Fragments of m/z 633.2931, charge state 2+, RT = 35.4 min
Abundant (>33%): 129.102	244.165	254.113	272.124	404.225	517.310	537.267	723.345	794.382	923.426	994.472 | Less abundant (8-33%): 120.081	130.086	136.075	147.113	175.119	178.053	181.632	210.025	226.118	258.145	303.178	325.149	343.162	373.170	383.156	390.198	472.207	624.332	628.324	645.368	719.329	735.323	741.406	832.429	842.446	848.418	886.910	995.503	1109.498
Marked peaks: {"147.113": "y1 +K", "390.198": "y3 +NE", "537.267": "y4 +F", "723.345": "y5 +W", "794.382": "y6 +A", "923.426": "y7 +E", "994.472": "y8 +A", "1109.498": "y9 +D", "272.124": "b2 +[+27.9949]-KD", "343.162": "b3 +A", "472.207": "b4 +E", "130.086": "y1-17", "258.145": "y2-18", "373.170": "y3-17", "254.113": "b2-18", "325.149": "b3-18", "129.102": "a1", "120.081": "immonium F"}
Interpretation: [+27.9949]-KDAEAWFNEK
Conf.: possible
Alternative assignments: K[+27.9949]DAEAWFNEK [unlikely]
The peaks do not settle the modification site.
Protein match: Keratin, type I cytoskeletal 10 (KRT10, P13645)
Organism: Homo sapiens
Observed mass: 1264.572 Da

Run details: Species of origin: Mus musculus. Proteins were digested with trypsin. MS/MS on Orbitrap Eclipse, fragmentation by HCD.